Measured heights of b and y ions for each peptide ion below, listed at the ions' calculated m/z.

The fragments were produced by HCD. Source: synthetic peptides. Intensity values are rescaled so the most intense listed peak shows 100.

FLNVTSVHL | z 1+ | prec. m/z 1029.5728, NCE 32
269.161|100.00 (y2+)
375.203|41.99 (b3+)
898.478|25.00 (b8+)
556.309|24.00 (y5+)
455.261|23.00 (y4+)
474.271|18.99 (b4+)
368.229|17.00 (y3+)
261.160|12.00 (b2+)
575.319|12.00 (b5+)
662.351|11.00 (b6+)
761.419|7.00 (b7+)
769.420|7.00 (y7+)
655.377|6.00 (y6+)
882.504|2.00 (y8+)

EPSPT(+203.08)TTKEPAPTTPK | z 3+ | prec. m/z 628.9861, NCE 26
711.404|100.00 (y7+)
244.166|81.98 (y2+)
543.314|60.01 (y5+)
840.446|36.01 (y8+)
356.205|33.01 (y7++)
829.928|30.00 (y14++)
786.412|22.00 (y13++)
585.822|17.00 (y11++)
968.541|14.00 (y9+)
1069.589|13.00 (y10+)
345.213|12.00 (y3+)
272.160|6.00 (y5++)
227.103|5.00 (b2+)
614.351|5.00 (y6+)
1170.636|5.00 (y11+)

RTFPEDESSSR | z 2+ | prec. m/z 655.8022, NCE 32
565.258|100.00 (y5+)
746.347|99.02 (b6+)
1154.496|37.01 (y10+)
436.215|35.01 (y4+)
175.119|34.01 (y1+)
906.380|34.01 (y8+)
875.389|31.01 (b7+)
631.320|23.00 (b5+)
680.285|18.99 (y6+)
1136.485|18.01 (b10+)
1053.448|17.00 (y9+)
405.224|16.00 (b3+)
453.694|11.00 (y8++)
962.421|11.00 (b8+)
1049.453|10.00 (b9+)
258.156|7.00 (b2+)
262.151|5.00 (y2+)
527.228|4.00 (y9++)
809.327|4.00 (y7+)
349.183|3.00 (y3+)
438.198|3.00 (b7++)
373.677|2.00 (b6++)
481.714|2.00 (b8++)

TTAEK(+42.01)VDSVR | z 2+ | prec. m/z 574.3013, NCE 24
945.500|100.00 (y8+)
473.254|85.01 (y8++)
575.315|75.00 (y5+)
476.246|54.98 (y4+)
745.420|54.98 (y6+)
874.463|52.00 (y7+)
203.103|40.99 (b2+)
523.777|21.00 (y9++)
361.219|16.00 (y3+)
573.288|16.00 (b5+)
403.182|13.00 (b4+)
437.735|13.00 (y7++)
373.214|12.00 (y6++)
672.356|10.00 (b6+)
274.140|6.00 (b3+)
274.187|5.00 (y2+)
787.383|4.00 (b7+)
1046.548|3.00 (y9+)
973.484|1.00 (b9+)

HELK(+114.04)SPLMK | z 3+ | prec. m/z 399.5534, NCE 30
488.290|100.00 (y4+)
278.153|66.02 (y2+)
267.109|62.99 (b2+)
575.322|49.00 (y5+)
147.113|45.00 (y1+)
244.649|41.99 (y4++)
380.193|30.00 (b3+)
391.237|25.00 (y3+)
355.185|6.00 (b5++)
288.165|4.00 (y5++)
311.669|4.00 (b4++)
709.363|4.00 (b5+)
460.253|3.00 (b7++)
622.331|3.00 (b4+)
409.234|2.00 (y6++)

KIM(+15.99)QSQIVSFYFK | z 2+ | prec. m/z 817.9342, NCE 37
294.181|100.00 (y2+)
147.113|60.78 (y1+)
457.245|52.67 (y3+)
691.345|47.30 (y5+)
732.371|36.48 (b6+)
790.413|32.42 (y6+)
845.455|32.42 (b7+)
604.313|28.36 (y4+)
1031.556|17.56 (y8+)
1118.588|17.56 (y9+)
903.497|14.86 (y7+)
242.186|9.46 (b2+)
944.523|8.11 (b8+)
1246.647|8.11 (y10+)
516.282|6.75 (y8++)
366.689|5.40 (b6++)
389.222|5.40 (b3+)
517.280|5.40 (b4+)
1178.624|5.40 (b10+)
423.231|4.05 (b7++)
697.345|2.70 (y11++)
1393.682|2.70 (y11+)

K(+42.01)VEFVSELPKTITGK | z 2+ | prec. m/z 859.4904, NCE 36
744.461|100.00 (y7+)
270.181|79.98 (b2+)
399.224|66.99 (b3+)
1073.620|40.99 (y10+)
305.182|26.00 (y3+)
546.292|23.00 (b4+)
519.314|22.00 (y5+)
857.545|20.00 (y8+)
1172.688|18.99 (y11+)
204.134|13.00 (y2+)
1319.757|13.00 (y12+)
1448.800|12.00 (y13+)
147.113|11.00 (y1+)
418.266|10.00 (y4+)
986.588|7.00 (y9+)
647.409|4.00 (y6+)
1547.868|3.00 (y14+)
645.361|2.00 (b5+)

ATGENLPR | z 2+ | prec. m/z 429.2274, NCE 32
685.363|100.00 (y6+)
499.299|35.01 (y4+)
272.172|26.00 (y2+)
628.341|14.00 (y5+)
173.092|13.00 (b2+)
385.256|10.00 (y3+)
786.410|9.00 (y7+)
175.119|6.00 (y1+)
393.709|2.00 (y7++)

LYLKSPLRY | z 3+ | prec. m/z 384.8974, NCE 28
635.351|100.00 (y5+)
520.300|48.00 (y8++)
548.319|48.00 (y4+)
763.446|43.99 (y6+)
382.227|27.00 (y6++)
438.769|25.00 (y7++)
277.155|16.00 (b2+)
274.663|14.00 (y4++)
451.266|8.00 (y3+)
338.182|4.00 (y2+)
876.530|4.00 (y7+)
182.081|3.00 (y1+)
605.366|2.00 (b5+)

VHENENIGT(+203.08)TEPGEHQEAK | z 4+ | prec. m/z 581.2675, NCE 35
895.427|100.00 (y8+)
448.217|50.98 (y8++)
723.306|47.00 (b6+)
237.135|37.01 (b2+)
612.310|18.99 (y5+)
836.390|18.99 (b7+)
366.177|15.00 (b3+)
798.374|15.00 (y7+)
893.411|15.00 (b8+)
218.150|12.00 (y2+)
480.220|12.00 (b4+)
147.113|11.00 (y1+)
609.263|11.00 (b5+)
1125.517|11.00 (y10+)
362.156|10.00 (b6++)
475.251|5.00 (y4+)
1024.469|5.00 (y9+)
741.353|4.00 (y6+)
418.698|3.00 (b7++)

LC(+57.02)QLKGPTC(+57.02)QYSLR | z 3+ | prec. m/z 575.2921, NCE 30
805.893|100.00 (y13++)
1081.510|76.56 (y9+)
725.877|71.88 (y12++)
605.306|70.31 (y10++)
274.122|51.56 (b2+)
661.848|50.00 (y11++)
538.298|46.88 (y4+)
666.357|32.81 (y5+)
375.235|29.69 (y3+)
402.181|29.69 (b3+)
1024.488|25.00 (y8+)
1209.604|15.62 (y10+)
175.119|12.50 (y1+)
541.258|12.50 (y9++)
512.748|10.94 (y8++)
927.435|9.38 (y7+)
515.265|6.25 (b4+)
269.653|3.12 (y4++)
700.381|3.12 (b6+)
898.482|3.12 (b8+)
1058.512|1.56 (b9+)

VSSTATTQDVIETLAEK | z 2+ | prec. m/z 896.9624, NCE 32
1347.700|100.00 (y12+)
1246.652|79.98 (y11+)
1017.546|71.00 (y9+)
690.367|58.98 (y6+)
803.451|58.98 (y7+)
1145.605|56.98 (y10+)
561.324|56.01 (y5+)
347.193|47.00 (y3+)
902.519|37.01 (y8+)
187.108|36.01 (b2+)
1418.737|36.01 (y13+)
460.277|29.00 (y4+)
276.155|22.00 (y2+)
147.113|21.00 (y1+)
1519.785|10.00 (y14+)
274.140|9.00 (b3+)
446.225|8.00 (b5+)
1606.817|6.00 (y15+)
547.272|5.00 (b6+)
891.405|5.00 (b9+)
674.354|4.00 (y12++)
375.187|3.00 (b4+)
573.306|3.00 (y10++)
648.320|3.00 (b7+)
760.396|3.00 (y14++)
1693.849|3.00 (y16+)

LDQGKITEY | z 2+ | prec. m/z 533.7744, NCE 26
182.081|100.00 (y1+)
953.457|87.99 (y8+)
885.468|70.02 (b8+)
710.372|58.01 (y6+)
229.118|54.00 (b2+)
838.430|52.00 (y7+)
419.719|32.01 (y7++)
756.425|24.00 (b7+)
357.177|18.01 (b3+)
443.237|16.00 (b8++)
655.377|16.00 (b6+)
542.293|12.00 (b5+)
412.171|10.00 (y3+)
311.124|8.00 (y2+)
477.232|8.00 (y8++)
653.350|8.00 (y5+)
328.192|6.00 (b6++)

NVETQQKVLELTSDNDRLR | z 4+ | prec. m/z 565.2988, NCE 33
666.349|100.00 (y11++)
609.807|66.99 (y10++)
545.286|56.01 (y9++)
715.884|42.99 (y12++)
488.744|33.01 (y8++)
337.191|23.00 (y5++)
175.119|9.00 (y1+)
444.304|9.00 (y3+)
438.220|8.00 (y7++)
828.421|8.00 (b7+)
222.656|6.00 (y3++)
673.374|6.00 (y5+)
639.345|5.00 (y16+++)
695.359|4.00 (b18+++)
927.489|4.00 (b8+)
394.704|3.00 (y6++)
779.931|3.00 (y13++)
875.433|3.00 (y7+)
288.203|2.00 (y2+)
414.714|2.00 (b7++)
715.382|2.00 (y18+++)
788.401|2.00 (y6+)
976.481|2.00 (y8+)